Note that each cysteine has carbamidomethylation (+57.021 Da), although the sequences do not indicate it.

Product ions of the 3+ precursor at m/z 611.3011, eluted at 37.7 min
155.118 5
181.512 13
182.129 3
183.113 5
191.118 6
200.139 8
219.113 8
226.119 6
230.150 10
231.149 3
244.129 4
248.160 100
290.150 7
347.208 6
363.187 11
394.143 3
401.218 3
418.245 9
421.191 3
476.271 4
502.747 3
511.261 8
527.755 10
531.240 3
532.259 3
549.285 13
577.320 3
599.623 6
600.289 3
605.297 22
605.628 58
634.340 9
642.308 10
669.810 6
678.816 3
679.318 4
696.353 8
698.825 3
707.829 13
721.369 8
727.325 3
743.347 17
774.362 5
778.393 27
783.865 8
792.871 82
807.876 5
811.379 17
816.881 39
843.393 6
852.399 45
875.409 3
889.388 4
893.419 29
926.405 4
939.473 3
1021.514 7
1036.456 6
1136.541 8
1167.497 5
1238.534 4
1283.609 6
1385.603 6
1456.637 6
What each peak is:
182.13,b_2-H2O
183.11,b_2-NH3
191.12,internal AF-CO
200.14,b_2
219.11,internal AF
230.15,y_2-H2O
244.13,internal DK
248.16,y_2
290.15,internal AFA
347.21,b_3
363.19,y_3
394.14,internal MFD
401.22,b_4-NH3
418.25,b_4
421.19,internal AFAM
476.27,y_4
502.75,y_10-NH3^2+
511.26,y_10^2+
527.76,b_9^2+
532.26,b_5-NH3
549.29,b_5
577.32,y_5
605.30,parent-H2O^3+
605.63,parent-NH3^3+
634.34,y_6
642.31,y_12^2+
669.81,b_13-H2O^2+
678.82,b_13^2+
679.32,b_13^2+ 13C
696.35,b_6
698.83,y_13-H2O^2+
707.83,y_13^2+
721.37,y_7
743.35,y_14^2+
778.39,y_8
783.87,b_15-H2O^2+
792.87,b_15^2+
807.88,y_15-H2O^2+
811.38,b_7
816.88,y_15^2+
843.39,b_16^2+
852.40,y_16^2+
875.41,y_9-H2O
893.42,y_9
939.47,b_8
1021.51,y_10
1136.54,y_11
1283.61,y_12
First choice: KAFAMFDKDGSGTIDTK (confidence 99%)
Modifications: none
Formula: C80H126N20O27S
Calculated mass: 1830.8822 Da
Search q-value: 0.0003
Measured neutral mass: 1830.881 Da

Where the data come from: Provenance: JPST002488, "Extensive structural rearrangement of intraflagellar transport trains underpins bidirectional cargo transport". Species of origin: Chlamydomonas reinhardtii. The proteins underwent trypsin digestion. Which instrument? Orbitrap Eclipse.